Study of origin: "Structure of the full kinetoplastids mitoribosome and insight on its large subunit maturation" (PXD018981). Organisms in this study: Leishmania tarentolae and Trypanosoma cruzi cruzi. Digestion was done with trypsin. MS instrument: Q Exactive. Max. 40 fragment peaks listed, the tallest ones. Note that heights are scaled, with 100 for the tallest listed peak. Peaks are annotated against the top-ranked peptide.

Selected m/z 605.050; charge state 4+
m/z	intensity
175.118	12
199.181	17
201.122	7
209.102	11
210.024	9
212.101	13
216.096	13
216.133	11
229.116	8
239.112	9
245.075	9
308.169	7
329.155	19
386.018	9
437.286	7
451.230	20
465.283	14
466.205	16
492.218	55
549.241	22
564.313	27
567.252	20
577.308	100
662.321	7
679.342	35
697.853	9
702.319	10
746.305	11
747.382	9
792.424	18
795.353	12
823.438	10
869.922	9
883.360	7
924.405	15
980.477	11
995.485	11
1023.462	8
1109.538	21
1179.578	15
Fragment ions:
mz,ion
175.12,y1 +R
451.23,y3 +FE
564.31,y4 +L
679.34,y5 +D
792.42,y6 +L
980.48,y8 +GM
1179.58,y10 +AQ
697.85,y12++ +SK
747.38,y13++ +V
209.10,b2 +HA
466.21,b4 +QE
567.25,b5 +T
795.35,b7 +LD
924.41,b8 +E
1023.46,b9 +V
869.92,b16++
549.24,b5-H2O
662.32,b6-H2O
201.12,internal LD-CO
216.13,internal SK
229.12,internal LD
245.08,internal DE
Hits:
1) HAQETLDEVSKAQGMLDLFER: 99%
Monoisotopic mass: 2416.1693 Da
Cleavages seen: 13 of 20
Measured neutral mass: 2416.171 Da